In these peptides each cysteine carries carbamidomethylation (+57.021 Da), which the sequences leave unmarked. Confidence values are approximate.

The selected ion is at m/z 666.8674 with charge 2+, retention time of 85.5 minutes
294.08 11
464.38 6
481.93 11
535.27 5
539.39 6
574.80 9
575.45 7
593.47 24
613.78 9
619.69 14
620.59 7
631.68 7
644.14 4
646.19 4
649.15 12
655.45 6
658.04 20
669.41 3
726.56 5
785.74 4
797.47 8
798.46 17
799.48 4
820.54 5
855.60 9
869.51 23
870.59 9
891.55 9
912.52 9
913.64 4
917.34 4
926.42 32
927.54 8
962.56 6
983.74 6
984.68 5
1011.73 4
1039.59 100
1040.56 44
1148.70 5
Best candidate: ALADAAREAGLKF, 0.99
Calculated monoisotopic mass: 1331.7197 Da
Precursor mass error: +0.4 ppm
Matched intensity: 69%
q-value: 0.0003
Organism: Bacillus subtilis
Neutral mass: 1331.720 Da
Ions assigned:
ion	m/z
y2	294.08
y4	464.38
y9++	481.93
y5	535.27
y10++	539.39
y11++	574.80
precursor-H2O++	658.04
b7	669.41
b8	798.46
b8 isotope	799.48
y7	820.54
b9	869.51
b9 isotope	870.59
y8	891.55
b10	926.42
b10 isotope	927.54
y9	962.56
b11	1039.59
b11 isotope	1040.56
y11	1148.70

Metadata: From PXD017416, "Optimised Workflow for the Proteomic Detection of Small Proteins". In terms of species, the sample is from Bacillus subtilis subsp. subtilis str. 168. Experimental condition: strain: 168 trp+; material: cells; extract: Lys-C digest; method: LTQ Orbitrap Elite, CID. Fragment ions were generated by CID. Expect fragment mass errors of up to 0.5 m/z.